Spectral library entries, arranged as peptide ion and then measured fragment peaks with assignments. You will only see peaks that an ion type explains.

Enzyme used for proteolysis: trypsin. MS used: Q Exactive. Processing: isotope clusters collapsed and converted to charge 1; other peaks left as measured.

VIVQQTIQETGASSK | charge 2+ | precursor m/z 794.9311
101.07	11	imm(Q)
129.10	15	y(1)-H2O
130.09	5	y(1)-NH3
147.11	15	y(1)
185.16	96	a(2)
187.14	4	internal-TI-CO
213.16	100	b(2)
215.14	3	internal-TI
228.13	36	internal-VQ
230.11	4	internal-QT
234.14	6	y(2)
257.12	12	internal-QQ
312.23	9	b(3)
321.18	15	y(3)
341.22	5	internal-IVQ
356.19	7	internal-VQQ
392.22	5	y(4)
449.23	18	y(5)
469.27	4	internal-IVQQ
550.28	22	y(6)
651.38	4	b(6)-H2O
661.31	6	y(7)-H2O
679.32	18	y(7)
786.42	5	parent-NH3++
789.37	5	y(8)-H2O
790.36	9	y(8)-NH3
807.38	22	y(8)
920.46	18	y(9)
1021.51	38	y(10)
1132.53	15	y(11)-NH3
1149.56	17	y(11)
1259.61	23	y(12)-H2O
1260.59	7	y(12)-NH3
1277.62	4	y(12)
1376.68	5	y(13)
P(correct): 99%

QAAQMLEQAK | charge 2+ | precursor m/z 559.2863
101.07	59	a(1)
129.10	75	y(1)-H2O
130.09	41	y(1)-NH3
143.08	10	internal-AA
147.11	58	y(1)
172.11	47	a(2)
182.09	45	b(2)-H2O
183.08	28	b(2)-NH3
200.10	100	b(2)
200.14	8	y(2)-H2O
201.12	37	y(2)-NH3
218.15	37	y(2)
240.10	10	internal-EQ-H2O
243.13	12	internal-LE
253.13	14	b(3)-H2O
254.11	29	b(3)-NH3
258.11	10	internal-EQ
271.14	48	b(3)
328.20	14	y(3)-H2O
329.18	30	y(3)-NH3
346.21	21	y(3)
371.19	11	internal-LEQ
381.18	22	b(4)-H2O
382.17	40	b(4)-NH3
457.24	18	y(4)-H2O
475.25	44	y(4)
502.23	8	internal-QMLE
512.23	24	b(5)-H2O
513.22	13	b(5)-NH3
588.33	45	y(5)
625.31	13	b(6)-H2O
719.37	64	y(6)
754.35	25	b(7)-H2O
829.42	15	y(7)-H2O
830.40	39	y(7)-NH3
882.40	8	b(8)-H2O
918.47	28	y(8)
P(correct): 99%

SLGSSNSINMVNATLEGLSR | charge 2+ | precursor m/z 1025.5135
145.06	4	internal-GS
173.13	35	a(2)
175.12	16	y(1)
184.07	3	internal-SN-H2O
201.12	24	b(2)
202.08	17	internal-SN
245.12	4	y(2)-NH3
258.14	11	b(3)
262.15	25	y(2)
271.10	9	internal-SSN-H2O
289.11	10	internal-SSN
315.17	4	internal-NSI
327.16	7	b(4)-H2O
375.23	5	y(3)
432.26	53	y(4)
528.24	8	b(6)-H2O
529.22	4	b(6)-NH3
561.30	29	y(5)
674.38	25	y(6)
728.35	10	b(8)-H2O
775.43	41	y(7)
846.47	22	y(8)
925.46	8	y(18)++
960.50	100	y(9)
1059.58	42	y(10)
1190.61	36	y(11)
1304.66	71	y(12)
P(correct): 99%

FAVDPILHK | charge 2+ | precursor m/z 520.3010
110.07	17	imm(H)
120.08	100	imm(F)
129.10	10	y(1)-H2O
130.09	4	y(1)-NH3
143.12	7	internal-AV-CO
147.11	8	y(1)
171.11	3	internal-AV
183.15	5	internal-PI-CO
187.11	5	internal-VD-CO
191.12	49	a(2)
199.18	2	internal-IL-CO
211.14	4	internal-PI
215.10	4	internal-VD
219.11	40	b(2)
223.15	2	internal-LH-CO
227.18	3	internal-IL
251.15	6	internal-LH
266.16	13	y(2)-H2O
284.17	20	y(2)
286.14	2	internal-AVD
324.23	2	internal-PIL
326.17	3	internal-DPI
397.25	9	y(3)
461.29	5	internal-PILH
510.34	2	y(4)
607.39	45	y(5)
722.42	8	y(6)
821.49	8	y(7)
892.53	4	y(8)
P(correct): 99%

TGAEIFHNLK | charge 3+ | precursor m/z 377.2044
101.07	70	internal-GA-CO
102.05	56	imm(E)
110.07	65	imm(H)
120.08	52	imm(F)
129.06	100	internal-GA
129.10	51	y(1)-H2O
130.09	37	y(1)-NH3
131.08	43	a(2)
141.06	8	b(2)-H2O
147.11	43	y(1)
159.08	44	b(2)
173.09	22	internal-AE-CO
200.14	13	internal-NL-CO
201.09	34	internal-AE
212.10	4	b(3)-H2O
215.14	24	internal-EI-CO
228.13	4	internal-NL
230.11	10	b(3)
243.13	8	internal-EI
252.11	49	internal-HN
256.15	4	y(4)++
258.11	52	internal-GAE
260.20	7	y(2)
285.13	48	internal-FH
329.68	16	y(5)++
357.21	9	y(3)-NH3
359.15	5	b(4)
365.19	14	internal-HNL
374.24	60	y(3)
386.22	10	y(6)++
399.17	41	internal-FHN
493.29	5	y(4)-H2O
494.27	8	y(4)-NH3
511.29	38	y(4)
512.26	26	internal-IFHN
658.36	75	y(5)
771.44	26	y(6)
882.47	27	y(7)-H2O
900.48	4	y(7)
P(correct): 99%